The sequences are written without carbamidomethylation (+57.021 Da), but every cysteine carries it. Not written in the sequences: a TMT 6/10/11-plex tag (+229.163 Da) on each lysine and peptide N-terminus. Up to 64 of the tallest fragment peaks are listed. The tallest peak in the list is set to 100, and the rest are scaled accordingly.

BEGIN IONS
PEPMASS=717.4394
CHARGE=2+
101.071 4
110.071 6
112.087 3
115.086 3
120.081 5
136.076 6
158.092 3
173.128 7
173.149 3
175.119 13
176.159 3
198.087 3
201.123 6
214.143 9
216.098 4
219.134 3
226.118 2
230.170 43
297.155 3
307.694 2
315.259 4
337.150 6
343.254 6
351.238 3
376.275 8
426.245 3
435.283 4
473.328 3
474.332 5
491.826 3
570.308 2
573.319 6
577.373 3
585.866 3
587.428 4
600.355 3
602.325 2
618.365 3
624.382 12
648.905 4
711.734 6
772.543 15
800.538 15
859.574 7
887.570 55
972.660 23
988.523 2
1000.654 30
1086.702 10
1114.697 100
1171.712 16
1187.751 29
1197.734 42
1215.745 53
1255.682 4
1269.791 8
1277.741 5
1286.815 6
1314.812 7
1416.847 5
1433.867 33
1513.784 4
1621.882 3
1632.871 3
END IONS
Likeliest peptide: KNVSINTVT, probability 0.99
Monoisotopic mass: 1432.8655 Da
Matched intensity: 71%
Species: Homo sapiens
Peptide ends: one end was not made by the enzyme
Order taken from the database: N2-V3
Peak labels: 198.09: internal-NT-H2O | 201.12: y2-H2O | 216.10: internal-NT | 219.13: y2 | 230.17: cleaved tag | 435.28: b4-H2O++ | 491.83: b5-H2O++ | 587.43: b1 | 648.91: b8-H2O++ | 772.54: a3 | 800.54: b3 | 859.57: a4 | 887.57: b4 | 972.66: a5 | 1000.65: b5 | 1086.70: a6 | 1114.70: b6 | 1187.75: a7 | 1197.73: b7-H2O | 1215.75: b7 | 1286.82: a8 | 1314.81: b8 | 1433.87: precursor

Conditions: The sample was prepared from Homo sapiens. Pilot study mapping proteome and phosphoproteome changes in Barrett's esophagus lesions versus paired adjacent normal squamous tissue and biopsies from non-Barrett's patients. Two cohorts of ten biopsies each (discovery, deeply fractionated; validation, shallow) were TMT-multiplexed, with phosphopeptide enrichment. Experimental condition: material: esophageal biopsy; multiplexed: Barrett's esophagus, paired adjacent normal and non-Barrett's control biopsies. Enzyme: trypsin. The experiment used Q Exactive HF-X as its mass spectrometer. Fragment peaks have been charge-reduced to 1+ wherever their charge could be determined.